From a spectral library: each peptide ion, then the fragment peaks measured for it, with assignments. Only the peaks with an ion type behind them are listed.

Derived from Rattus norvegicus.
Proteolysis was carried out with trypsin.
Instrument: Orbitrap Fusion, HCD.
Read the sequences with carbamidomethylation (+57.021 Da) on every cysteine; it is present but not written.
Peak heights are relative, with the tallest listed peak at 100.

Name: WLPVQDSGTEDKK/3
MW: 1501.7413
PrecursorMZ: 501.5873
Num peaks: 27
129.10 16 y(1)-H2O
147.11 13 y(1)
159.09 26 immonium W
169.13 57 int(PV-CO)
197.13 28 int(PV)
272.18 100 a(2)
275.21 23 y(2)
300.17 17 b(2)
325.19 14 int(PVQ)
401.87 9 y(11)(3+)
440.21 13 int(PVQD)
495.23 7 y(9)-H2O(2+)
495.73 13 y(9)-NH3(2+)
504.24 9 y(9)(2+)
519.28 5 y(4)
553.77 11 y(10)(2+)
593.29 11 y(11)-H2O(2+)
593.79 13 y(11)-NH3(2+)
602.30 99 y(11)(2+)
658.84 10 y(12)(2+)
677.35 14 y(6)
764.38 18 y(7)
879.40 31 y(8)
989.46 10 y(9)-H2O
990.44 23 y(9)-NH3
1007.46 38 y(9)
1106.53 13 y(10)
Confidence in the match: secure, 99%

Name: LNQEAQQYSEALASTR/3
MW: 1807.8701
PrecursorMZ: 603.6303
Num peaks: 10
136.08 100 immonium Y
175.12 19 y(1)
363.20 26 y(3)
434.24 64 y(4)
556.27 15 b(5)
618.36 58 y(6)
684.33 15 b(6)
747.40 34 y(7)
834.43 63 y(8)
997.50 29 y(9)
Confidence in the match: secure, 99%

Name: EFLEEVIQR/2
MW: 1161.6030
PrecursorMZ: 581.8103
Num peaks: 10
120.08 20 immonium F
175.12 36 y(1)
249.12 63 a(2)
277.12 32 b(2)
303.18 21 y(2)
416.26 24 y(3)
515.33 29 y(4)
644.37 68 y(5)
773.41 100 y(6)
886.50 62 y(7)
Confidence in the match: secure, 99%

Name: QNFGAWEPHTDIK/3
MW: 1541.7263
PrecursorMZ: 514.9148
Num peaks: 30
120.08 89 immonium F
129.10 33 y(1)-H2O
130.09 18 y(1)-NH3
147.11 42 y(1)
159.09 46 immonium W
205.10 11 int(FG)
225.10 13 b(2)-H2O
226.08 20 b(2)-NH3
235.12 17 int(PH)
243.11 14 b(2)
258.12 11 int(AW)
260.20 80 y(2)
316.13 14 int(WE)
355.70 22 y(6)(2+)
373.15 9 b(3)-NH3
430.17 21 b(4)-NH3
451.19 42 int(PHTD)
476.27 15 y(4)
500.23 14 b(5)-H2O
508.91 9 prec-H2O(3+)
564.28 12 int(PHTDI)
577.29 12 y(10)(2+)
613.33 16 y(5)
633.27 23 b(11)-H2O(2+)
692.37 9 y(6)-H2O
710.38 100 y(6)
815.34 19 b(7)-H2O
821.41 12 y(7)-H2O
839.43 20 y(7)
1025.51 12 y(8)
Confidence in the match: secure, 99%